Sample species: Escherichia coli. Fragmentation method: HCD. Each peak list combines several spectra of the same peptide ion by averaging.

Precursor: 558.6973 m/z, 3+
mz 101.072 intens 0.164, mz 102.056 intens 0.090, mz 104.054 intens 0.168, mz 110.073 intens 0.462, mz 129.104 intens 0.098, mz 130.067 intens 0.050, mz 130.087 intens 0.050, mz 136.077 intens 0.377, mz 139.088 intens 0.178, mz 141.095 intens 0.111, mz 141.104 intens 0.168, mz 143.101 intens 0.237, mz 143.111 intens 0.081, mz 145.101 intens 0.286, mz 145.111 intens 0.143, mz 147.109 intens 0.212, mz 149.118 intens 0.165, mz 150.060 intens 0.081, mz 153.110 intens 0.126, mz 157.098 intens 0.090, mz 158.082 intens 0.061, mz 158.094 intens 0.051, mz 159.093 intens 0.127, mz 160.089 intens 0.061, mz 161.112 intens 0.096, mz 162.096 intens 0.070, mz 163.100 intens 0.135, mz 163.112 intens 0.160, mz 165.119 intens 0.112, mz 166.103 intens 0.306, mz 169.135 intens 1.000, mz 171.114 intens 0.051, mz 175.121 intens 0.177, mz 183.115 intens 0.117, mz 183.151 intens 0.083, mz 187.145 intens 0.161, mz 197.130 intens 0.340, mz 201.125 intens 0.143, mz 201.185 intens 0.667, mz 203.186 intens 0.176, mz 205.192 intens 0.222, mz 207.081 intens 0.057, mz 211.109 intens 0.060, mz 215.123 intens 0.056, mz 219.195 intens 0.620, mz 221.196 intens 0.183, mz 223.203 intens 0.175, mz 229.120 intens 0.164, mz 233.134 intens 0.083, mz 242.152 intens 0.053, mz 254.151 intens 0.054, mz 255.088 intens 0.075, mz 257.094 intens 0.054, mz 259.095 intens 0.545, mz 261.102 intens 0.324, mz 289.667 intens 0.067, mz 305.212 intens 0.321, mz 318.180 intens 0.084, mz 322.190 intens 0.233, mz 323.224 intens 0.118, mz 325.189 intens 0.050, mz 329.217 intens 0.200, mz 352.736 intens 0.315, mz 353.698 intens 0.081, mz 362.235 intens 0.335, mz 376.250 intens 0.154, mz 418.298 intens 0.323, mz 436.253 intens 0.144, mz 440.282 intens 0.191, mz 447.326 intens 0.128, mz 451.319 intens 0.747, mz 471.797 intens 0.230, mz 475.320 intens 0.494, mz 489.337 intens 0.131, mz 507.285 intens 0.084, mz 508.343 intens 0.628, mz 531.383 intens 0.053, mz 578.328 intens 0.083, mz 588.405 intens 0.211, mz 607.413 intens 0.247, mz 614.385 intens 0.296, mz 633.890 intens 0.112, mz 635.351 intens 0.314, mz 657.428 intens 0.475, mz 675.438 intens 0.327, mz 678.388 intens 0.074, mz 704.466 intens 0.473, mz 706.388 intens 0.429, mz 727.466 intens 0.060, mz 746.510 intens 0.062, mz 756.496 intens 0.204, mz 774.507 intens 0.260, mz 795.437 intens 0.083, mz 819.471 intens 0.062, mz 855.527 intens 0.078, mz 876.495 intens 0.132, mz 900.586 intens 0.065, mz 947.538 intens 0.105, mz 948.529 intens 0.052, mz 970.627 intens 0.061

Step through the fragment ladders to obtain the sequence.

The precursor sits at m/z 558.6973 with charge 3+, so the neutral mass is 1673.070 Da.

The y ions, taken from the C-terminus, build up from water plus a proton (19.018):
y1 451.319: +432.301 = K(+304.21)
y2 508.343: +57.024 = G
y3 607.413: +99.070 = V
y4 704.466: +97.053 = P
y6 900.586: +196.120 = a gap consistent with P + V
Subtract the last y ion from the whole peptide (MH+): 773.49 = a gap (residues unknown)

b ladder, read from the N-terminal end, beginning with a proton (1.007):
b1 362.235: +361.228 = G with the terminal +304.21
b2 475.320: +113.085 = L/I
b3 588.405: +113.085 = L/I
b4 675.438: +87.033 = S
b5 774.507: +99.069 = V
b7 970.627: +196.120 = a gap consistent with P + V

From these steps alone: (itraq8)-GLLSV{196.120}PVGK(itraq8). Each L may be isoleucine.

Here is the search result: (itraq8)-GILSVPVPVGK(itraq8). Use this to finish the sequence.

PV weighs 196.121, for the gap of 196.120.
Whole peptide: calculated 1673.070 Da, measured 1673.070.

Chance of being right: 99%
Identified fragments:
- 451.32: y1
- 508.34: y2
- 475.32: b2
- 657.43: b4-H2O
- 704.47: y4
- 362.24: b1
- 675.44: b4
- 305.21: intact tag
- 352.74: y4(2+)
- 774.51: b5
- 607.41: y3
- 588.41: b3
- 756.50: b5-H2O
- 447.33: a2
- 900.59: y6
- 746.51: a5
- 970.63: b7
- 254.15: internal-PVG